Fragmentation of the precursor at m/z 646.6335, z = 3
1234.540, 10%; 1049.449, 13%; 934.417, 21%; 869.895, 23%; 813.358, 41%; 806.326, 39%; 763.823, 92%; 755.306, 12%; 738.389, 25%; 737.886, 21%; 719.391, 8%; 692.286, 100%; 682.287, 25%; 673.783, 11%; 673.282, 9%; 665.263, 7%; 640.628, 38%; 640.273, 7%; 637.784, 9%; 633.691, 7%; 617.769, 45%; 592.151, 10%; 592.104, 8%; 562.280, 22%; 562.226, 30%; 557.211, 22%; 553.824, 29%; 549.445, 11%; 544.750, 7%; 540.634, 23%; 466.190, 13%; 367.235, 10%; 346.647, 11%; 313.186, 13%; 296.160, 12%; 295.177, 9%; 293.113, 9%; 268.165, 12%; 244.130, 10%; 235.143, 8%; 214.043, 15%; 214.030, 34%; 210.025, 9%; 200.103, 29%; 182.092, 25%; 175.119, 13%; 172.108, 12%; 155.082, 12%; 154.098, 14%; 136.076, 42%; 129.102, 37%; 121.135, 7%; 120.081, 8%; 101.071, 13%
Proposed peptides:
1. QAIVYEGQDKNPEMC[+57.0215]R (prob. 0.99)
Theoretical neutral mass: 1936.8771 Da
Mass error: +0.8 ppm
Share of listed intensity explained: 63%
Backbone bonds with an ion: 11 of 15
Neutral mass: 1936.879 Da
Residues the ladder does not order: Q1-A2, G7-Q8, P12-E13, M14-C15
Annotation: 101.071 -> a1 | 136.076 -> imm(Y) | 172.108 -> a2 | 175.119 -> y1 | 182.092 -> b2-H2O | 200.103 -> b2 | 244.130 -> int DK | 293.113 -> int YE | 295.177 -> b3-H2O | 296.160 -> b3-NH3 | 313.186 -> b3 | 346.647 -> y5 2+ | 466.190 -> y3 | 617.769 -> y10 2+ | 640.628 -> parent-H2O 3+ | 673.282 -> y11-H2O 2+ | 673.783 -> y11-NH3 2+ | 682.287 -> y11 2+ | 692.286 -> y5 | 755.306 -> y12-NH3 2+ | 763.823 -> y12 2+ | 806.326 -> y6 | 813.358 -> y13 2+ | 869.895 -> y14 2+ | 934.417 -> y7 | 1049.449 -> y8 | 1234.540 -> y10

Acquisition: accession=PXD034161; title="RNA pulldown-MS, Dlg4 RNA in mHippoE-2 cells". organism=Mus musculus. Recorded for this sample: strain: mHippoE-2; material: hippocampal cell line lysate; extract: RNA pulldown, streptavidin-agarose, biotin elution. Proteins were proteolysed with trypsin. Source instrument: Q Exactive HF.